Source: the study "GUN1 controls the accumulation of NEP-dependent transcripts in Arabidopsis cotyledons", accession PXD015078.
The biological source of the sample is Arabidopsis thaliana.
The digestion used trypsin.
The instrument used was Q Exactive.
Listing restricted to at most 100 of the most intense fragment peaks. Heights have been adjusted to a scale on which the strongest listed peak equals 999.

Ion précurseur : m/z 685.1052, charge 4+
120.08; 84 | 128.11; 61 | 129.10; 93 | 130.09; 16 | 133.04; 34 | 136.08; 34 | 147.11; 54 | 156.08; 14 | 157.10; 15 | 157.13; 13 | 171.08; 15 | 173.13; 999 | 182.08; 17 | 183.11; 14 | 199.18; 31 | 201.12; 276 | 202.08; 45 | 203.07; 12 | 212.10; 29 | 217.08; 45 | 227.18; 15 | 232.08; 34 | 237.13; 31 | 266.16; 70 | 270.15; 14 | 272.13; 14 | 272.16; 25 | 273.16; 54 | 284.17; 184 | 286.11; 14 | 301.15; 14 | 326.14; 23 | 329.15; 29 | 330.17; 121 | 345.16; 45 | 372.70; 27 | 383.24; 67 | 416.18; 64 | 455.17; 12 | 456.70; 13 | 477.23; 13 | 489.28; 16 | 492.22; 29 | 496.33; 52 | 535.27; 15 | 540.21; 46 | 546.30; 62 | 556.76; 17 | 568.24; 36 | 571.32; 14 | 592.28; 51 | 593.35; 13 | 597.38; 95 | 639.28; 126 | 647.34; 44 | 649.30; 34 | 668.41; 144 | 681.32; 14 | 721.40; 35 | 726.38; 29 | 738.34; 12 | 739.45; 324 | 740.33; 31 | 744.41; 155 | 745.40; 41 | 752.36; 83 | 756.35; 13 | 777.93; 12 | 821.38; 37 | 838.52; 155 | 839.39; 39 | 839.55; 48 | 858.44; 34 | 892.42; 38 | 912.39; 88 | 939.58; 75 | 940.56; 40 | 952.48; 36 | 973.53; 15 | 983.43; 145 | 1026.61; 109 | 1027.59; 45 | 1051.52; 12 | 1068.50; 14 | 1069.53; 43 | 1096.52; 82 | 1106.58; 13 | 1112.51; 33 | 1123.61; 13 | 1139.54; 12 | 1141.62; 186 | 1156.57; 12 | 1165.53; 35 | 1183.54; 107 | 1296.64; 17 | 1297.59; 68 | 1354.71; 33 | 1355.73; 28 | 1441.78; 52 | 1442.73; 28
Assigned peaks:
147.11 → y1+
284.17 → y2+
383.24 → y3+
496.33 → y4+
597.38 → y5+
668.41 → y6+
739.45 → y7+
838.52 → y8+
939.58 → y9+
1026.61 → y10+
1141.62 → y11+
571.32 → y11++
1354.71 → y14+
1441.78 → y15+
777.93 → y16++
201.12 → b2+
272.16 → b3+
740.33 → b7+
839.39 → b8+
952.48 → b9+
1112.51 → b10+
556.76 → b10++
1183.54 → b11+
592.28 → b11++
1296.64 → b12+
129.10 → y1-H2O+
130.09 → y1-NH3+
266.16 → y2-H2O+
1123.61 → y11-H2O+
183.11 → b2-H2O+
821.38 → b8-H2O+
1165.53 → b11-H2O+
173.13 → a2+
157.10 → internal GV
202.08 → internal SGG
203.07 → internal SD
232.08 → internal C[Carbamidomethyl]A
237.13 → internal HV
272.13 → internal GVD
301.15 → internal SGGV
329.15 → internal GGVD
345.16 → internal IC[Carbamidomethyl]A
133.04 → imm C(cam)
What it could be:
  TVASDEHVIC[Carbamidomethyl]ALSGGVDSTVAATLVHK: near certain, 99%
Mods: carbamidomethylation on C10; Elemental formula: C116H193N33O41S; Calculated mass: 2736.3752 Da; Share of listed intensity explained: 62%; Cleavages seen: 20 of 26; Measured neutral mass: 2736.392 Da